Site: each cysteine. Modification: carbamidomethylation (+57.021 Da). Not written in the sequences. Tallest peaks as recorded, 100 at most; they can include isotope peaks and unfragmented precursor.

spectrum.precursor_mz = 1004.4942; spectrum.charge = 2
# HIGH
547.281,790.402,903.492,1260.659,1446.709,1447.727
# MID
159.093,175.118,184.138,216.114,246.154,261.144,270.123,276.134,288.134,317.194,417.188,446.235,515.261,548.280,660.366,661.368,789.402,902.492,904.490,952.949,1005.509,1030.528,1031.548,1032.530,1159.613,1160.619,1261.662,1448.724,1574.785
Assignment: WTFQGETQQLEITEAAR
Match confidence: confident
Mods: none
Molecular formula: C88H134N24O30
Monoisotopic mass: 2006.9698 Da
Error: +2.0 ppm
Matched intensity: 33%
From protein: Aldose 1-epimerase (RAM_43300, A0A9R0P693)
Location: 67-83
Organism: Amycolatopsis mediterranei
Measured neutral mass: 2006.974 Da
Assignments: imm(W) (159.09), y1 (175.12), y2 (246.15), b2-H2O (270.12), b2 (288.13), y3 (317.19), b3-H2O (417.19), y4 (446.24), y5 (547.28), y6 (660.37), y6 iso1 (661.37), y7 (789.40), y8 (902.49)

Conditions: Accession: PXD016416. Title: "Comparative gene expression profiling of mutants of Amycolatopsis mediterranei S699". Species of origin: Amycolatopsis mediterranei S699. Recorded for this sample: material: cells. The digesting enzyme was trypsin. Instrument: Q Exactive.